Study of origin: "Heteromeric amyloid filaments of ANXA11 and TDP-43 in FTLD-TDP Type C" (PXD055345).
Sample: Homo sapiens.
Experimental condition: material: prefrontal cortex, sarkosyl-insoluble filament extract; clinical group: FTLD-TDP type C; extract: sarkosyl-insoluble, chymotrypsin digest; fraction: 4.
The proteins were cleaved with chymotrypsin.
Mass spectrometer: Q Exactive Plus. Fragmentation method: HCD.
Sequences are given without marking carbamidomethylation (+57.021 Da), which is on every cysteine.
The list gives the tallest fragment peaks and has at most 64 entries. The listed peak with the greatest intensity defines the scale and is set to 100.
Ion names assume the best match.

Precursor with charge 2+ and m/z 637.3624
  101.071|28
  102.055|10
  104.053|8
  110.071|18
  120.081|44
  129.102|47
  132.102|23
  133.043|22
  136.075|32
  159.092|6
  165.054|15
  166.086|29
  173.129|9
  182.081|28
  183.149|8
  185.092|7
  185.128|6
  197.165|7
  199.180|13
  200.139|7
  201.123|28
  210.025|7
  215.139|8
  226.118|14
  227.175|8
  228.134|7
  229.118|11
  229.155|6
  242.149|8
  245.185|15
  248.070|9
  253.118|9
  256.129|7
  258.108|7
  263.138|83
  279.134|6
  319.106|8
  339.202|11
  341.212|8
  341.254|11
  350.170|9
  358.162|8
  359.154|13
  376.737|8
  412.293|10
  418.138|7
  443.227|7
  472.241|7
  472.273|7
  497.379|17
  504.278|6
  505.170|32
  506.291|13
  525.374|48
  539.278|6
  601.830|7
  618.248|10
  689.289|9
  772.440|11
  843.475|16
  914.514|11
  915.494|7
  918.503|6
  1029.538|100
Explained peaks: {"1029.538": "b10", "525.374": "b5", "132.102": "y1", "133.043": "imm C(cam)", "497.379": "a5", "843.475": "b8", "245.185": "y2", "772.440": "b7", "341.254": "b3", "914.514": "b9", "412.293": "b4", "319.106": "internal SCA", "227.175": "y2-H2O", "258.108": "internal AAD", "418.138": "internal CAAD"}
Proposed peptides:
  KIVAISCAADIL	0.99
Molecular formula: C56H100N14O17S; Calculated monoisotopic mass: 1272.7112 Da; Mass error: -0.7 ppm; From protein: Proteasome adapter and scaffold protein ECM29 (ECPAS, Q5VYK3); Residues: 1632-1643; Protein's organism: Homo sapiens; Observed mass: 1272.710 Da; Order taken from the database: K1-V3, S6-C7